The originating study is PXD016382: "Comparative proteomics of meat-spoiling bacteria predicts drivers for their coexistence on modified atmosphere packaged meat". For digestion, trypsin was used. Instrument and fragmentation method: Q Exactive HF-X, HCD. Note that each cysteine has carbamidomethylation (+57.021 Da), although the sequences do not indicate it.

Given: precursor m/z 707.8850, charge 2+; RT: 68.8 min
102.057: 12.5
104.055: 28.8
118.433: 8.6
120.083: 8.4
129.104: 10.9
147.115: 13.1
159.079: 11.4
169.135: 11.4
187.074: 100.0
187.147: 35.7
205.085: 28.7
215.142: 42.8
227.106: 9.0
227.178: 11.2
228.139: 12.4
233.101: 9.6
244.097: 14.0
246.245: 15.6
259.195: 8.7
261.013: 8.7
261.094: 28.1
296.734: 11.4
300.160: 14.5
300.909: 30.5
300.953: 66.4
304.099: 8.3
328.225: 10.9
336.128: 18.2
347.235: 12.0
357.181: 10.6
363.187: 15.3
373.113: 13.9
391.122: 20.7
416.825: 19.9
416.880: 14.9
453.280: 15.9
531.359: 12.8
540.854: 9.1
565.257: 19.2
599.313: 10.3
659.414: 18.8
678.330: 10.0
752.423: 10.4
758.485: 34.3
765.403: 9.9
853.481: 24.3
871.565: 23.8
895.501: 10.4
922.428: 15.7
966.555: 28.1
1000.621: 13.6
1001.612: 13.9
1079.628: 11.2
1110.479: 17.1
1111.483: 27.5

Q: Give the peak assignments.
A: 205.085 is y2 | 336.128 is y3 | 215.142 is b2 | 328.225 is b3 | 853.481 is b8 | 187.074 is y2-18 | 187.147 is a2 | 300.160 is LAD internal | 453.280 is PELL internal | 102.057 is Imm-E | 104.055 is Imm-M

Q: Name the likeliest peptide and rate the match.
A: {"TLLADPELLLMEG": "90%"}

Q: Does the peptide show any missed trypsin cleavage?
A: It has none.

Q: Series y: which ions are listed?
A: y2 and y3.